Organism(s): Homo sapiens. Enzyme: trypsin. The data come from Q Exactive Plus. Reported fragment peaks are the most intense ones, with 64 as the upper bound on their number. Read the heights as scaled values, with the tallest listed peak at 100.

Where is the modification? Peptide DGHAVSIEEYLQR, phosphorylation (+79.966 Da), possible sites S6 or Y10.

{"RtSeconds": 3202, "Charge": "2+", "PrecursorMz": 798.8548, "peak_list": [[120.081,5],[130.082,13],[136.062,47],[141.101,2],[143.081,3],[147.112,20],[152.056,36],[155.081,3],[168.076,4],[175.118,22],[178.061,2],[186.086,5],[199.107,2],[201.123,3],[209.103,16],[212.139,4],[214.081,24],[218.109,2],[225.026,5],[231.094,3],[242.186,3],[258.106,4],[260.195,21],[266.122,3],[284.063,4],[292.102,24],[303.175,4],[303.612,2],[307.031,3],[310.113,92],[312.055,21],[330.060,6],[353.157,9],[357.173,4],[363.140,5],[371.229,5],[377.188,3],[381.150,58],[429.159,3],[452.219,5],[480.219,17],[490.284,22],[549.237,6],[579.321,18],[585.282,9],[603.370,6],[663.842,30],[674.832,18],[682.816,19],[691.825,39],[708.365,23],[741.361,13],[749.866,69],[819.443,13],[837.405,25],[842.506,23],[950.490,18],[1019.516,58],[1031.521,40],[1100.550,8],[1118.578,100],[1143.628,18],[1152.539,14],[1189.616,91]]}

Modification site S6, peptide DGHAVS(+79.97)IEEYLQR. Supporting ion data: y4 at 579.321, y5 at 708.365 and y6 at 837.405. Fit: S6, not Y10.

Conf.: firm
Annotated peaks:
y9-H3PO4: 1118.578
b3: 310.113
y10-H3PO4: 1189.616
precursor-H3PO4^2: 749.866
y8-H3PO4: 1019.516
b4: 381.150
y11-H3PO4^2: 663.842
y6: 837.405
b3-H2O: 292.102
y5: 708.365
y1: 175.118
y4: 579.321
y7: 950.490
b5: 480.219
int(HA): 209.103
a4: 353.157
b6-H3PO4: 549.237
a5: 452.219
b4-H2O: 363.140
y2: 303.175
int(GHA): 266.122